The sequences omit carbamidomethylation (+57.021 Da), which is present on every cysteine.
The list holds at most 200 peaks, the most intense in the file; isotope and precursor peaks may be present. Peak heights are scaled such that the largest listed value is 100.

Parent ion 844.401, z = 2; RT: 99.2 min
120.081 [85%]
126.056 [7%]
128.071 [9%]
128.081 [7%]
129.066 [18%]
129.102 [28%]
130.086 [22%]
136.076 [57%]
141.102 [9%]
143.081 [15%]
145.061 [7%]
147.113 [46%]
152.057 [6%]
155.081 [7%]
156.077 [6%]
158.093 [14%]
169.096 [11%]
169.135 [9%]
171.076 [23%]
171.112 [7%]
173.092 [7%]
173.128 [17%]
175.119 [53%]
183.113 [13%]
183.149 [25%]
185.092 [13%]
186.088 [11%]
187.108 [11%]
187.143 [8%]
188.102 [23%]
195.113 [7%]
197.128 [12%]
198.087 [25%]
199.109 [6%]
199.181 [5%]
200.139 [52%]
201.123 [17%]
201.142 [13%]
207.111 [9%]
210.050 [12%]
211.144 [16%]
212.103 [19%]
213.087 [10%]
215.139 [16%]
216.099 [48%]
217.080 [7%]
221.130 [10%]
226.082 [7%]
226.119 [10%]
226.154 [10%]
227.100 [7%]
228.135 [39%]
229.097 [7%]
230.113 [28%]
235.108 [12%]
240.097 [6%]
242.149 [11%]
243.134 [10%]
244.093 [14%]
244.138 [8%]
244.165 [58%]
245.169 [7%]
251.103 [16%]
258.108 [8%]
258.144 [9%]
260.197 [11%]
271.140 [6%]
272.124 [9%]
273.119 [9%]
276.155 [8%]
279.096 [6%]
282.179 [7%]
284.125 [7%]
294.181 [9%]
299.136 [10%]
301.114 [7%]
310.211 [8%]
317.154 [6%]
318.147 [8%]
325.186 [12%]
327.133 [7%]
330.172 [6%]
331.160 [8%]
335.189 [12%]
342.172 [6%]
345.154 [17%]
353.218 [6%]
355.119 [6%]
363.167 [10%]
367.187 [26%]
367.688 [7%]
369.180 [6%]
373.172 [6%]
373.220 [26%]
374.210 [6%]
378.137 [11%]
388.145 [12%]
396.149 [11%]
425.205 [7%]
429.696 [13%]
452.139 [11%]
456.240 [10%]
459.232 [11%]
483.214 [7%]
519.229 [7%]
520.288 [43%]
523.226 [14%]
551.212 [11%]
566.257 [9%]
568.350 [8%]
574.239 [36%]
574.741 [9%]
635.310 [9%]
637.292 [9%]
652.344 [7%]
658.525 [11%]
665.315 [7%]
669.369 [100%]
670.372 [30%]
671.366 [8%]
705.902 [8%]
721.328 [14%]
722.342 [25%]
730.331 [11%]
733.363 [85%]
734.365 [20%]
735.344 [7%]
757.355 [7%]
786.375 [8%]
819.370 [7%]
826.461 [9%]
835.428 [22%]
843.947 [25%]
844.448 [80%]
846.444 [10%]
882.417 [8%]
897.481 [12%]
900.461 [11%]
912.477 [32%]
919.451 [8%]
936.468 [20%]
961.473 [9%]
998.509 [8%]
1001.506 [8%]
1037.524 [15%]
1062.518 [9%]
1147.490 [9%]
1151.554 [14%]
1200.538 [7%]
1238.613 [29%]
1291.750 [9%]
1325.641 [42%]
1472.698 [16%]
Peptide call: NTFSSNTTLSDFPTR [99%]
Share of listed intensity explained: 23%
Bonds covered: 12 of 14
Species: Caenorhabditis elegans
Fragment assignments: 175.119 -> y1, 373.220 -> y3, 520.288 -> y4, 635.310 -> y5, 722.342 -> y6, 835.428 -> y7, 936.468 -> y8, 1037.524 -> y9, 1151.554 -> y10, 1238.613 -> y11, 1325.641 -> y12, 1472.698 -> y13, 216.099 -> b2, 363.167 -> b3, 158.093 -> y1-NH3, 919.451 -> y8-NH3, 198.087 -> b2-H2O, 345.154 -> b3-H2O, 519.229 -> b5-H2O, 188.102 -> a2, 120.081 -> imm F
Likely interfering peptide: GATSTTTQAVSGQDYTDIPLSNM(ox)R, charge 3, m/z 844.06; its peaks: 129.066 -> b2, 230.113 -> b3, 523.226 -> y4, 733.363 -> y6, 846.444 -> y7, 961.473 -> y8, 1062.518 -> y9

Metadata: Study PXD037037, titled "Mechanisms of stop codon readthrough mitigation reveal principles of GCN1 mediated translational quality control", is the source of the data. The study's record names Caenorhabditis elegans and Homo sapiens. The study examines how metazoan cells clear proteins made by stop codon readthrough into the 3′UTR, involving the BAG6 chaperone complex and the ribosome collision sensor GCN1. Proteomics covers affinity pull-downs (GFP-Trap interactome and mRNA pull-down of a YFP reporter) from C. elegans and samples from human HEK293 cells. Enzymatic digestion was performed using trypsin. Spectra were recorded on Q Exactive HF using HCD fragmentation.